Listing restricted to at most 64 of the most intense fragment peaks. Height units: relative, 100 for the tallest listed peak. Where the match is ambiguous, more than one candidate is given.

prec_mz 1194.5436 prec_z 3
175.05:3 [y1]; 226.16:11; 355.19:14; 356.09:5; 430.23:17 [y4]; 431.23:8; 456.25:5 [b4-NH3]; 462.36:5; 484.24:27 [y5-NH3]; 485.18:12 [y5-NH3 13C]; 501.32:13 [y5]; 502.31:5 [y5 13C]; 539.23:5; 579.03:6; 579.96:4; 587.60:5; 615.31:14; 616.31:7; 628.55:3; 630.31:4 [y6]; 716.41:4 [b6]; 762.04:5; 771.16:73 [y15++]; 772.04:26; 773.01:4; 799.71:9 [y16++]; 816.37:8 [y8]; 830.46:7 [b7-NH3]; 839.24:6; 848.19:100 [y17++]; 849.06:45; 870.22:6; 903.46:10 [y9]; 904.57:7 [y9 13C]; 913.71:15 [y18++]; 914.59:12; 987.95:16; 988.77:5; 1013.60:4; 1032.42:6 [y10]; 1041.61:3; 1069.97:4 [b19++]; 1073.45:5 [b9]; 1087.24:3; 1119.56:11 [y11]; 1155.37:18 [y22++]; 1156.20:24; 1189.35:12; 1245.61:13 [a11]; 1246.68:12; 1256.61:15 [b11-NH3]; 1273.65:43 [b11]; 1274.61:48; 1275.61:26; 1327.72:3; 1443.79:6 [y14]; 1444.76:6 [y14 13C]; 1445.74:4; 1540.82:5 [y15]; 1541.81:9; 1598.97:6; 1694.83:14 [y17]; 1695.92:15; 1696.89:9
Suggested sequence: QSQESRMPETVPQEEMPGPPLNSESGEEAPTGR
Reliability: firm
Modifications: none | Calculated monoisotopic mass: 3580.6046 Da | Error: +1.2 ppm | Bonds covered: 16 of 32 | Protein match: DNA-directed RNA polymerase I subunit RPA34 (POLR1G, O15446) | Protein positions: 466-498 | Species: Homo sapiens | Precursor neutral mass: 3580.609 Da | Stretches of unproven order: Q1-R6, M7-E9, T10-V11, P12-E15, P20-N22, G26-E27, P30-G32

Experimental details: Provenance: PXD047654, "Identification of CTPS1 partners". Sample source (organism): Homo sapiens. Proteolysis: trypsin. Fragmentation by HCD; spectra measured on Orbitrap Fusion. Fragment m/z values are accurate only to about 0.5.